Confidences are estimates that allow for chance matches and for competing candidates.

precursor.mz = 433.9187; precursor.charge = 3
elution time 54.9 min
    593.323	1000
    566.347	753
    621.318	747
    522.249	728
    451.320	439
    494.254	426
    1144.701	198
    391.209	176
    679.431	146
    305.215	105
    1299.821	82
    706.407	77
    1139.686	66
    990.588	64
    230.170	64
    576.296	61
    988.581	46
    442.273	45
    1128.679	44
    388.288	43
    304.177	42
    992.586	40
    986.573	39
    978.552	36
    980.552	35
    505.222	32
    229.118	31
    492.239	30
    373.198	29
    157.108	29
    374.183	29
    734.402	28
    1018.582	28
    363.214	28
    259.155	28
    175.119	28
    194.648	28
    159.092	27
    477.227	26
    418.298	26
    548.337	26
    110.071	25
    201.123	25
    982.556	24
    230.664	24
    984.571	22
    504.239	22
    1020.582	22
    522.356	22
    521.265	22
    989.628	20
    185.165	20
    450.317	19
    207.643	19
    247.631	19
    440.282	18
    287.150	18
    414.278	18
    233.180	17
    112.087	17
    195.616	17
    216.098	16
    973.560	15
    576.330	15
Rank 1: RFSMVIDK[TMTpro]
ID confidence: very high
Not ruled out: none close
Modified residues: a TMTpro tag on K8 | Molecular formula: C52[13C]7H99N13[15N]2O15S | Explained intensity: 77% | Cleavages seen: 6 of 7 | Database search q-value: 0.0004 | Source protein: Peroxiredoxin-5, mitochondrial (Prdx5, Q9R063) | Residues: 179-186 | Protein's organism: Rattus norvegicus | Residues the ladder does not order: R1-F2
Marked peaks:
593.32	a5
566.35	y2
621.32	b5
522.25	b4
451.32	y1
494.25	a4
391.21	b3
679.43	y3
305.22	cleaved tag
706.41	a6
304.18	b2
505.22	b4-NH3
229.12	internal ID
373.20	b3-H2O
374.18	b3-NH3
734.40	b6
363.21	a3
548.34	y2-H2O
201.12	internal ID-CO
504.24	b4-H2O
287.15	b2-NH3
112.09	immonium R-NH3

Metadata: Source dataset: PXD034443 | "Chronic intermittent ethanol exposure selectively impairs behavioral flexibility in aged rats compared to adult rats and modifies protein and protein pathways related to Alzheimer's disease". Biological source: Rattus norvegicus. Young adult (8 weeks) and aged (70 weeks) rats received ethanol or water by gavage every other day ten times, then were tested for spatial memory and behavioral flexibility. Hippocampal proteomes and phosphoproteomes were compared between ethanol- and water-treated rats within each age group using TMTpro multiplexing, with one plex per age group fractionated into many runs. Conditions of this sample: material: hippocampus; time: young adult (8 weeks old at start); tmt mix: ethanol gavage and water gavage rats; fraction: 5. The protease here was trypsin. Measured on Q Exactive HF.